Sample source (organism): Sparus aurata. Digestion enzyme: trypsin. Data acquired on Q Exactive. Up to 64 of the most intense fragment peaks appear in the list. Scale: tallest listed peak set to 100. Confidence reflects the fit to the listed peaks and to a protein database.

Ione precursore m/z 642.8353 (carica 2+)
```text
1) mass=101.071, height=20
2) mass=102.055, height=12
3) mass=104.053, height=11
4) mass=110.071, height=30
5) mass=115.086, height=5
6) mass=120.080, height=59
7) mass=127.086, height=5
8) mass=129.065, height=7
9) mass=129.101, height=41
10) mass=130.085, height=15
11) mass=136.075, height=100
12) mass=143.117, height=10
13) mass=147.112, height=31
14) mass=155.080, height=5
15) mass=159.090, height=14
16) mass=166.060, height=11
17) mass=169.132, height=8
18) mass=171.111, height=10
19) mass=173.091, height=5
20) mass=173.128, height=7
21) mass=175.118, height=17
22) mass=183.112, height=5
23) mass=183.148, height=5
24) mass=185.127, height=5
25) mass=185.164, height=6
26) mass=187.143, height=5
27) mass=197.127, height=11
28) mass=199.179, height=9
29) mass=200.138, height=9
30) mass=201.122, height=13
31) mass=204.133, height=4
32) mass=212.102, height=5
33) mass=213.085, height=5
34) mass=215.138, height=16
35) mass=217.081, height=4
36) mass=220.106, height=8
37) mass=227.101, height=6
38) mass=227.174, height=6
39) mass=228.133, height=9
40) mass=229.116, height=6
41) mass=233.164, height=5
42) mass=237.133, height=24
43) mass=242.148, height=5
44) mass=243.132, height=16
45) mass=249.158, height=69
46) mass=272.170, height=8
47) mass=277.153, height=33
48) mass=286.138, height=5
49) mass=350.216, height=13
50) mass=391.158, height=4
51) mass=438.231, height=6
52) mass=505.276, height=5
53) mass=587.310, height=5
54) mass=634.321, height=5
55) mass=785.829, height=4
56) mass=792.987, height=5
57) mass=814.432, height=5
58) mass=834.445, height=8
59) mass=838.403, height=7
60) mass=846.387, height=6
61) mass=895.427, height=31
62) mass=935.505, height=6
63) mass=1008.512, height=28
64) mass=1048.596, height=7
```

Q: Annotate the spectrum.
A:
147.11  y1+ +K
505.28  y4+ +C(cam)VV
634.32  y5+ +E
838.40  y7+ +GF
895.43  y8+ +G
1008.51  y9+ +L
277.15  b2+ +YL
129.10  y1-H2O+
130.09  y1-NH3+
249.16  a2+
143.12  internal LG-CO
171.11  internal LG
199.18  internal LL-CO
227.17  internal LL
228.13  internal LGG
391.16  internal GGFE
102.06  E immonium
120.08  F immonium
136.08  Y immonium

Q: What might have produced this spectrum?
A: YLLGGFEC(cam)VVK 99%

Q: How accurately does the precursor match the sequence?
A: Error -1.8 ppm vs. calculated m/z 642.8365.